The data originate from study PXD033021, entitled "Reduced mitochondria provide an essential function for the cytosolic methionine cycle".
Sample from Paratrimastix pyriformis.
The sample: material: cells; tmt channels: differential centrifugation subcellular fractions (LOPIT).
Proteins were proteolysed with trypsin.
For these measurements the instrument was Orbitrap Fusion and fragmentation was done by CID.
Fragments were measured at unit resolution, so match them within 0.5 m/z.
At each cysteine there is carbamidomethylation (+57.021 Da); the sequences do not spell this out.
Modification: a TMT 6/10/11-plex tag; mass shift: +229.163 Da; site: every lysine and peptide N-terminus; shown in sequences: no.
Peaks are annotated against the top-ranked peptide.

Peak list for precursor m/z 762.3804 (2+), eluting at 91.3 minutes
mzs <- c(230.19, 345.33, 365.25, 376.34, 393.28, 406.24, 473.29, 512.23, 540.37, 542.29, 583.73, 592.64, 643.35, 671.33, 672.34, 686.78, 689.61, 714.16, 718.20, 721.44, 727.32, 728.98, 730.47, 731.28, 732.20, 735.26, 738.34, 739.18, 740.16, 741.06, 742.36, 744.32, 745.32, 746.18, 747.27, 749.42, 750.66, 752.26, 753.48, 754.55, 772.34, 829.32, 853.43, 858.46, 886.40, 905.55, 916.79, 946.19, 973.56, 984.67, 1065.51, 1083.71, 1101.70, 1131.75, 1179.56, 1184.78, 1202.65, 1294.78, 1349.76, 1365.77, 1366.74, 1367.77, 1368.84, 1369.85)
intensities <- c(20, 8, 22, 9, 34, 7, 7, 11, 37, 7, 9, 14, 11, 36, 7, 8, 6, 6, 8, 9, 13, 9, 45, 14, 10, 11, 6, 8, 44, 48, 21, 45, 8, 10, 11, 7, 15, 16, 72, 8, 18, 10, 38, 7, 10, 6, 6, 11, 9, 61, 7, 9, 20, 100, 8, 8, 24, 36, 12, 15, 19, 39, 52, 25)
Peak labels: y7 (752.26) | y8 +T (853.43) | y9 +M (984.67) | y10 +F (1131.75) | b1 +Y (393.28) | b2 +F (540.37) | b3 +M (671.33) | b4 +T (772.34) | b5 +G (829.32) | b6 +G (886.40) | b7 +S (973.56) | b8 +Q (1101.70) | b9 +T (1202.65) | b10 +F (1349.76) | y3-NH3 (406.24) | b8-H2O (1083.71) | a1 (365.25) | a2 (512.23) | a3 (643.35) | a6 (858.46) | p-H2O(2+) (753.48) | b3 iso1 (672.34)
Proposed sequence: YFMTGGSQTFR - 99%
Modified residues: only the fixed ones
Error: +1.4 ppm
Explained intensity: 46%
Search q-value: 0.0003
Protein: K+ channel tetramerization subfamily protein (PAPYR_6096, A0ABQ8ULB0)
Observed mass: 1522.746 Da
Order not shown by the fragments: none